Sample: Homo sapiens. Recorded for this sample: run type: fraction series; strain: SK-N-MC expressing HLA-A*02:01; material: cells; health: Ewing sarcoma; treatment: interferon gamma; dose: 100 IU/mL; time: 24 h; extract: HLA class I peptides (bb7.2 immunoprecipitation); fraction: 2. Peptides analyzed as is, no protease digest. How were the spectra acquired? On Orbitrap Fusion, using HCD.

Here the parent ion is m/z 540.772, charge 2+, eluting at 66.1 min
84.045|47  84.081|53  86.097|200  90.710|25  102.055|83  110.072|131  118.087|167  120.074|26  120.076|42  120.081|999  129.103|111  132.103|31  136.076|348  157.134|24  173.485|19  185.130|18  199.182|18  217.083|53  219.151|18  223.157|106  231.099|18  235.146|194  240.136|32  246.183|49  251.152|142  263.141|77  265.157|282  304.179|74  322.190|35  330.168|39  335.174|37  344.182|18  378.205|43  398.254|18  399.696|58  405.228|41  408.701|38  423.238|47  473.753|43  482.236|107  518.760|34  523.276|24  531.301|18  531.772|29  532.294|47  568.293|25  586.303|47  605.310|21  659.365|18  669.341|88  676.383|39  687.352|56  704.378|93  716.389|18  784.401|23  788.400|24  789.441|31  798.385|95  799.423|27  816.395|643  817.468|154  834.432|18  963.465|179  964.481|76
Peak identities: 118.087 [y1 +V], 265.157 [y2 +F], 251.152 [b2 +HL], 322.190 [b3 +A], 423.238 [b4 +T], 586.303 [b5 +Y], 687.352 [b6 +T], 344.182 [b6²⁺], 816.395 [b7 +E], 408.701 [b7²⁺], 963.465 [b8 +F], 482.236 [b8²⁺], 304.179 [b3-H2O], 405.228 [b4-H2O], 568.293 [b5-H2O], 669.341 [b6-H2O], 335.174 [b6-H2O²⁺], 798.385 [b7-H2O], 399.696 [b7-H2O²⁺], 223.157 [a2], 788.400 [a7], 531.772 [parent-H2O²⁺], 157.134 [internal-LA-CO], 185.130 [internal-LA], 231.099 [internal-TE], 84.045 [imm E-H2O], 86.097 [imm L/I], 102.055 [imm E], 110.072 [imm H], 120.081 [imm F], 136.076 [imm Y]
Best match: HLATYTEFV (99%)
Modifications: none
Elemental formula: C51H73N11O15
Monoisotopic mass: 1079.5288 Da
Explained intensity: 73%
Cleavages seen: 7 of 8
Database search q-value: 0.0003
Protein: Retrotransposon-derived protein PEG10 (PEG10, Q86TG7)
Organism: Homo sapiens